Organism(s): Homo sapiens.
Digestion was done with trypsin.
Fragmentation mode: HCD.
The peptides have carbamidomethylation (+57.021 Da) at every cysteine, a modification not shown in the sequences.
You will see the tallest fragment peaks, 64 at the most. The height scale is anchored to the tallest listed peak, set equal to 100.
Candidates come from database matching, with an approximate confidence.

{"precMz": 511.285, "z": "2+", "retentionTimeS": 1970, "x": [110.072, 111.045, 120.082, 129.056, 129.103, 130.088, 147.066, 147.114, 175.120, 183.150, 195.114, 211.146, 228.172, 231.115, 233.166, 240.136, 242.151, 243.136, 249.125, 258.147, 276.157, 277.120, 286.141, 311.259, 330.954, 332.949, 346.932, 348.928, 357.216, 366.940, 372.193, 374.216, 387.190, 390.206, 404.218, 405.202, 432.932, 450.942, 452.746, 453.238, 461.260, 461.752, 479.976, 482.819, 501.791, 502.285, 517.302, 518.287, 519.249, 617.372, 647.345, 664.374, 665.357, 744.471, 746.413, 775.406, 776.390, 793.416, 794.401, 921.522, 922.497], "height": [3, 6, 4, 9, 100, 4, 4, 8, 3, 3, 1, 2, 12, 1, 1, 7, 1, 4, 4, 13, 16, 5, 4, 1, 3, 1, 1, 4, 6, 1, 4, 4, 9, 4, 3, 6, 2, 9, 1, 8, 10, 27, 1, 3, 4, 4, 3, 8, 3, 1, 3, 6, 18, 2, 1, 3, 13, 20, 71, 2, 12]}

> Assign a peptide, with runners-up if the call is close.
VKEFLQ[Deamidated]EK
How sure: almost certain, 99%

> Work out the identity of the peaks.
147.114 = y1, 276.157 = y2, 405.202 = y3, 518.287 = y4, 665.357 = y5, 794.401 = y6, 922.497 = y7, 461.752 = y7 2+, 228.172 = b2, 357.216 = b3, 617.372 = b5, 746.413 = b6, 129.103 = y1-H2O, 130.088 = y1-NH3, 258.147 = y2-H2O, 387.190 = y3-H2O, 647.345 = y5-H2O, 776.390 = y6-H2O, 452.746 = y7-H2O 2+, 453.238 = y7-NH3 2+, 211.146 = b2-NH3, 502.285 = parent-H2O 2+, 243.136 = int(LQ[Deamidated]), 249.125 = int(EF-CO), 277.120 = int(EF), 372.193 = int(EFL-H2O), 390.206 = int(EFL), 519.249 = int(EFLQ[Deamidated]), 120.082 = Imm-F

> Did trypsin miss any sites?
Missed cleavages: 1; C-terminal to K2.

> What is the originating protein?
Arf-GAP domain and FG repeat-containing protein 1 (AGFG1, P52594), residues 113 to 120; it is shared, with other genes numbering 1.

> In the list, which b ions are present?
b2, b3, b5 and b6.

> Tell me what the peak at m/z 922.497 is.
m/z 922.497 represents y7, namely the last 7 residues (KEFLQEK), charge 1+.